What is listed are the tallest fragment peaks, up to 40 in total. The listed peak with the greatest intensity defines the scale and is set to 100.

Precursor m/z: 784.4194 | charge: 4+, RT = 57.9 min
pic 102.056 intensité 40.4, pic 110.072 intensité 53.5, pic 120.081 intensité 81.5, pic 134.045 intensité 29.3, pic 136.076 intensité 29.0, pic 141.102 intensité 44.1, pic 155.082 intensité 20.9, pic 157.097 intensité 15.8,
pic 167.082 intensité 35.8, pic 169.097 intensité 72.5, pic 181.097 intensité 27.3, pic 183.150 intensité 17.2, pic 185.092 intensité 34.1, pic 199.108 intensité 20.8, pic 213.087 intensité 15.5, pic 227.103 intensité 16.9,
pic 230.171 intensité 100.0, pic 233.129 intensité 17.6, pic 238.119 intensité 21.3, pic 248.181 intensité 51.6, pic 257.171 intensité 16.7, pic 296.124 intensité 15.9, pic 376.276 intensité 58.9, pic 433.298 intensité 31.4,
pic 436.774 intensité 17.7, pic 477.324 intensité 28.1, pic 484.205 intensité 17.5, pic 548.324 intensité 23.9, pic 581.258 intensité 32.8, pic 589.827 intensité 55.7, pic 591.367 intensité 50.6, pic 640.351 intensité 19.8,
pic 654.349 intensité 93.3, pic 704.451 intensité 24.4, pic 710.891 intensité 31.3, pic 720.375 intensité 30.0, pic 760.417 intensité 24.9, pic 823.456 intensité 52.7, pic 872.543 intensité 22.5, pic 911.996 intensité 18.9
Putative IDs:
* [TMT6plex]-YLSFT[Phospho]PPEK[TMT6plex]DGFPSGTPALNTK[TMT6plex] (confidence 65%)
* [TMT6plex]-YLS[Phospho]FTPPEK[TMT6plex]DGFPSGTPALNTK[TMT6plex] (confidence 20%)
Positional isomers that this scan does not fully resolve.
Source protein: Serine/threonine-protein kinase PAK 2 (Pak2, Q8CIN4)
Residues: 139-160
Protein's organism: Mus musculus
Peak annotations for the first candidate: E immonium (102.056), F immonium (120.081), Y immonium (136.076), cleaved tag (230.171), y1 (376.276), y6++ (436.774), y2 (477.324), y3 (591.367), y4 (704.451), b5-H3PO4 (823.456), y6 (872.543), b12-H3PO4++ (911.996)

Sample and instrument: Sample species: Mus musculus. Sample conditions: method: TMT labelled, phosphopeptide enrichment, LC-MS/MS. The protein sample was treated with trypsin for digestion. The data were collected using HCD fragmentation.